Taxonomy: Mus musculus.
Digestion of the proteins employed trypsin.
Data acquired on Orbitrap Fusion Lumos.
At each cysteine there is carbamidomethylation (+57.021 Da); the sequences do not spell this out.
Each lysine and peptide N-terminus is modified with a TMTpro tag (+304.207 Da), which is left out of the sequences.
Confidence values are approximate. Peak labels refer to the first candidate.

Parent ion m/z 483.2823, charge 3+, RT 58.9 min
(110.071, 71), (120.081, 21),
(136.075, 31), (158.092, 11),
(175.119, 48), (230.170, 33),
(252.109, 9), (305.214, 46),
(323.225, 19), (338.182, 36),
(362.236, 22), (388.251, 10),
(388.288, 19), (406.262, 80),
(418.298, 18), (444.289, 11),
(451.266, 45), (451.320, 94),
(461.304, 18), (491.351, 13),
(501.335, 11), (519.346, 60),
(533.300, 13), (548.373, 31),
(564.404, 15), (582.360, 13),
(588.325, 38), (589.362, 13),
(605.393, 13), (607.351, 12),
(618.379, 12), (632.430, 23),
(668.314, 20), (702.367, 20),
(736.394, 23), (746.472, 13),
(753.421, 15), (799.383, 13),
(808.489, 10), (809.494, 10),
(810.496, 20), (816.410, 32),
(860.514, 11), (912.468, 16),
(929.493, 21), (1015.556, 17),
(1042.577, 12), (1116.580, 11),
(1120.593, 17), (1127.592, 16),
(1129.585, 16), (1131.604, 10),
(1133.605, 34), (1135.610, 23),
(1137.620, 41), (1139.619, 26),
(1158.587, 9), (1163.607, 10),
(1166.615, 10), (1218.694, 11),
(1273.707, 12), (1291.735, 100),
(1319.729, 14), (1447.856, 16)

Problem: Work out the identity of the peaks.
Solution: immonium H = 110.071 | immonium Y = 136.075 | y1-NH3 = 158.092 | y1 = 175.119 | NH internal = 252.109 | whole tag = 305.214 | y2 = 338.182 | b1 = 406.262 | y3 = 451.266 | a2 = 491.351 | b2-H2O = 501.335 | b2 = 519.346 | y4 = 588.325 | b3 = 632.430 | y5 = 702.367 | b4 = 746.472 | y6-NH3 = 799.383 | y6 = 816.410 | b5 = 860.514 | y7-NH3 = 912.468 | y7 = 929.493 | y8 = 1042.577

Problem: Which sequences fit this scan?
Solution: TILNNHIYR
Probability correct: 99%